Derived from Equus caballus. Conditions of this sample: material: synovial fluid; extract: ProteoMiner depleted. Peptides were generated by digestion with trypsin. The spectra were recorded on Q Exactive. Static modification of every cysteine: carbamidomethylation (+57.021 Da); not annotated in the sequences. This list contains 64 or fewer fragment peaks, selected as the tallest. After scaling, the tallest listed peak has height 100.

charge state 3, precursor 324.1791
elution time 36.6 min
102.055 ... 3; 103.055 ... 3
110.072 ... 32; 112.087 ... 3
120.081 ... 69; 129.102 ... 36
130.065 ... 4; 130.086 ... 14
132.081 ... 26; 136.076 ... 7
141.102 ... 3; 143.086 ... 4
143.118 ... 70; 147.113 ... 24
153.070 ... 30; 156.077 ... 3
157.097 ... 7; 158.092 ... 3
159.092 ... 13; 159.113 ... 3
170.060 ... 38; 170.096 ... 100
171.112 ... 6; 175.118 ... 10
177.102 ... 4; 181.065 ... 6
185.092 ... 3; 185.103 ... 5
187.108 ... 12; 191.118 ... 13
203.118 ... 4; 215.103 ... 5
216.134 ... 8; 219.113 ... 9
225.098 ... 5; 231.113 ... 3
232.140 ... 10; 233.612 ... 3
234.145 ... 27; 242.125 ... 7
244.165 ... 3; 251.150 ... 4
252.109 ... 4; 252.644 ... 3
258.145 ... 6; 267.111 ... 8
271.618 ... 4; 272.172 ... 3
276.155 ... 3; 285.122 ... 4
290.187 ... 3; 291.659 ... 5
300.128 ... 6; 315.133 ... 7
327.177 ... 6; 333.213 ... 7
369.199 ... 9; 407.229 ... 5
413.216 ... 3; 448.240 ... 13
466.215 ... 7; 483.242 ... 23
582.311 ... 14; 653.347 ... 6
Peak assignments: y1+ +R 175.118, y4+ +GHN 483.242, y4++ 242.125, y5+ +V 582.311, y5++ 291.659, y1-NH3+ 158.092, y4-NH3+ 466.215, y4-NH3++ 233.612, H immonium 110.072, R-NH3 immonium 112.087
Leading candidate: KLM(+15.99)VGHNR (70%); another sequence or form (30%)
Observed mass: 969.515 Da